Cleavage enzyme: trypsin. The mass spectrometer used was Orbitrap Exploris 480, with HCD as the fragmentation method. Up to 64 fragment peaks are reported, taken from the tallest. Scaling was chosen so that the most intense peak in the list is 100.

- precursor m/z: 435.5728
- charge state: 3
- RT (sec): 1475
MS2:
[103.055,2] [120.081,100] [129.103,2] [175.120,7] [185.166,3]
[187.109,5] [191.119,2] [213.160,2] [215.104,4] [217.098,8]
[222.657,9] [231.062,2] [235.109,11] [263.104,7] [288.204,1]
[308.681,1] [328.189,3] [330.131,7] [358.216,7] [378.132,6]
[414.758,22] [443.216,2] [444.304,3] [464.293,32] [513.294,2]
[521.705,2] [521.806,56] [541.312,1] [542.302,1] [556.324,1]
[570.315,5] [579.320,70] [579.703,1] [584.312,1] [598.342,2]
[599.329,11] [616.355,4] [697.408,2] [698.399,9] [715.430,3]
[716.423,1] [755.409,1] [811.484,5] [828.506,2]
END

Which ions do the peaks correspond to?
175.120 is y1; 288.204 is y2; 444.304 is y3; 222.657 is y3^2; 616.355 is y5; 308.681 is y5^2; 715.430 is y6; 358.216 is y6^2; 828.506 is y7; 414.758 is y7^2; 464.293 is y8^2; 521.806 is y9^2; 579.320 is y10^2; 263.104 is b2; 378.132 is b3; 542.302 is y4-17; 598.342 is y5-18; 599.329 is y5-17; 697.408 is y6-18; 698.399 is y6-17; 811.484 is y7-17; 513.294 is y9-17^2; 570.315 is y10-18^2; 235.109 is a2; 185.166 is int VL-28; 187.109 is int DV-28; 213.160 is int VL; 215.104 is int DV; 231.062 is int DD; 328.189 is int DVL; 330.131 is int DDV; 443.216 is int DDVL; 120.081 is imm. F

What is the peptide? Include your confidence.
FDDVLVGDRIR
Confidence in the match: almost certain

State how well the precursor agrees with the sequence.
Calc. m/z 435.5701, error +6.2 ppm.

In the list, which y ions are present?
y1, y2, y3, y5, y6, y7, y8, y9 and y10.

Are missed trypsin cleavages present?
1 missed: after R9.